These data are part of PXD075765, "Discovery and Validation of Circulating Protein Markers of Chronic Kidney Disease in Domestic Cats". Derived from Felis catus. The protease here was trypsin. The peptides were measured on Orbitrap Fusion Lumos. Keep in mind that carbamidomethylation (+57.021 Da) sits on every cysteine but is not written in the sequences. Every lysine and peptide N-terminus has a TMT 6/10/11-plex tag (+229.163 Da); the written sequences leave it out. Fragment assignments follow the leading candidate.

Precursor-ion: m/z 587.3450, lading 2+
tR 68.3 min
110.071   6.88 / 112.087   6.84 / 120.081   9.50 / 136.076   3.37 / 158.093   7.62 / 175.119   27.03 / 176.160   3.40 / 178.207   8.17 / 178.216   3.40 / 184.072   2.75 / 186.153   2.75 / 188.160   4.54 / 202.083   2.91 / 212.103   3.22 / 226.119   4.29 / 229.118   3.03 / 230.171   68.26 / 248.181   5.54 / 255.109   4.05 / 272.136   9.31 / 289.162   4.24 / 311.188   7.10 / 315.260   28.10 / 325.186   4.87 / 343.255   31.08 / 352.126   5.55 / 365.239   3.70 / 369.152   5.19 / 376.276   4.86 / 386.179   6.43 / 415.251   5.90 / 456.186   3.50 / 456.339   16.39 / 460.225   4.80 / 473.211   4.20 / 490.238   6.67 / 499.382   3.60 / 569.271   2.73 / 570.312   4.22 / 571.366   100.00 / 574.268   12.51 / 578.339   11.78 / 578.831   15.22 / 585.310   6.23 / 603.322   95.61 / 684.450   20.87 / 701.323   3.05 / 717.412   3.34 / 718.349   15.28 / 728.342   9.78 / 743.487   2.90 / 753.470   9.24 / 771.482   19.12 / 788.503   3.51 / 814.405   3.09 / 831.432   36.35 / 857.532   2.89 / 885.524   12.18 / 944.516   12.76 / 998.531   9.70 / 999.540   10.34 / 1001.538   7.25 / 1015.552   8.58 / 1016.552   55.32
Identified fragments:
mz,ion
112.09,immonium R-NH3
158.09,y1-NH3
175.12,y1
184.07,internal-SN-H2O
202.08,internal-SN
229.12,internal-LD
230.17,intact tag
272.14,y2-NH3
289.16,y2
315.26,a1
343.26,b1
386.18,y3-NH3
456.34,b2
473.21,y4-NH3
490.24,y4
571.37,b3
578.34,precursor-H2O^2
578.83,precursor-NH3^2
585.31,y5-H2O
603.32,y5
684.45,b4
701.32,y6-NH3
718.35,y6
743.49,a5
753.47,b5-H2O
771.48,b5
814.41,y7-NH3
831.43,y7
857.53,a6
885.52,b6
Candidate: ILDLSNNR
How sure: 99%
Runners-up: n/a
Mods: only the fixed ones | Elemental formula: C47[13C]4H89N14[15N]O16 | Calculated monoisotopic mass: 1172.6716 Da | Error: +3.3 ppm | Matched intensity: 70% | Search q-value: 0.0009 | Residues the ladder does not order: none